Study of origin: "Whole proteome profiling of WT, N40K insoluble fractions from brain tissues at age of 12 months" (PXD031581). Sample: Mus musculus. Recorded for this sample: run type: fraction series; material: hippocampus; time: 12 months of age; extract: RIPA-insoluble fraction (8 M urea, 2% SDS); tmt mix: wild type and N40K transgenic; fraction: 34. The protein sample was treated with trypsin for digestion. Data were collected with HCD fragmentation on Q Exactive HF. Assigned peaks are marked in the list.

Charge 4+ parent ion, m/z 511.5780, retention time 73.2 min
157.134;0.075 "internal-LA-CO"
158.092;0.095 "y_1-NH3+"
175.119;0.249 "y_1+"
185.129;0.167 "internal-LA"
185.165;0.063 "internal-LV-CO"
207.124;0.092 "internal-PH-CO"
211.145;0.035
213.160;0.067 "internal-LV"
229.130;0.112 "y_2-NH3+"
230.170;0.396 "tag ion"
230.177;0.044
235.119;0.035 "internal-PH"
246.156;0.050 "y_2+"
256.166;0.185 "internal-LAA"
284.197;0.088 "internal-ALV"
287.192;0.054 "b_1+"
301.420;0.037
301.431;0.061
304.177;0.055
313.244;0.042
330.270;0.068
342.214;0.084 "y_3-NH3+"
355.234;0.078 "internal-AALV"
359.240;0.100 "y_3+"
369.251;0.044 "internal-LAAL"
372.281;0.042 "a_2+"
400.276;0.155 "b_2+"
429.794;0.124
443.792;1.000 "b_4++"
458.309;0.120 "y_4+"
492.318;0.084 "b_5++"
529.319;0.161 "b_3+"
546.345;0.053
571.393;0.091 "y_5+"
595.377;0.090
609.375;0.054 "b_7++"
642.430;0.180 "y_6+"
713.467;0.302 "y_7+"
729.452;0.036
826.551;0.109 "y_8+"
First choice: (+229.16)-GLEK(+229.16)PPHLAALVLAR
Confidence: 99%
Next best: none in contention
Elemental formula: C89[13C]8H165N23[15N]2O22
Theoretical neutral mass: 2042.2770 Da
Backbone bonds with an ion: 13 of 14
Order not fixed by the main ion series: P6-H7